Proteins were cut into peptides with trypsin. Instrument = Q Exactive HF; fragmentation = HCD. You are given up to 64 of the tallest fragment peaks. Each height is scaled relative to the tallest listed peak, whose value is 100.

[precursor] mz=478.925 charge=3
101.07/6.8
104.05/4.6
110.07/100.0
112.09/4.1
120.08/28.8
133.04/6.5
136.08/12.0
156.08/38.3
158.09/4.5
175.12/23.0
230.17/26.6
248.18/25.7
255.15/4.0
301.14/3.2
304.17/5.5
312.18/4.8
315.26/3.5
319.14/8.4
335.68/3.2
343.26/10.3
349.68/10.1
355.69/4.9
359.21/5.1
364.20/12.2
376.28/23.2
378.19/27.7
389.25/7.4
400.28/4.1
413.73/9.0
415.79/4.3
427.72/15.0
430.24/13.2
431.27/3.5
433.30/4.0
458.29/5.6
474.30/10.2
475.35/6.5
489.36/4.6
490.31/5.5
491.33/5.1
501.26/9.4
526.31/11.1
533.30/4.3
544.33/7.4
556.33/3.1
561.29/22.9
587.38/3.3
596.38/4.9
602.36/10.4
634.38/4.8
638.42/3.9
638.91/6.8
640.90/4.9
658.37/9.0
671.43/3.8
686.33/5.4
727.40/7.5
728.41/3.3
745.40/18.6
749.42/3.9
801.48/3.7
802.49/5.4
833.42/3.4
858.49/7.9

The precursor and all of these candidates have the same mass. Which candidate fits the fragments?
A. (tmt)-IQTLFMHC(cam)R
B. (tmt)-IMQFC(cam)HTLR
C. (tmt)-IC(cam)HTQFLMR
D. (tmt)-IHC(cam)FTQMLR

(B)
The counts of b and y ions that match are 2 for A, 7 for B, 2 for C and 2 for D.

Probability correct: 0.99
Peak identities:
y1: 175.12
y3: 389.25
y4: 526.31
b1: 343.26
b2: 474.30
b3: 602.36
b4: 749.42
y1-NH3: 158.09
y4-NH3^2+: 255.15
a1: 315.26
imm. Q: 101.07
imm. M: 104.05
imm. H: 110.07
imm. R-NH3: 112.09
imm. F: 120.08
imm. C(cam): 133.04
whole tag: 230.17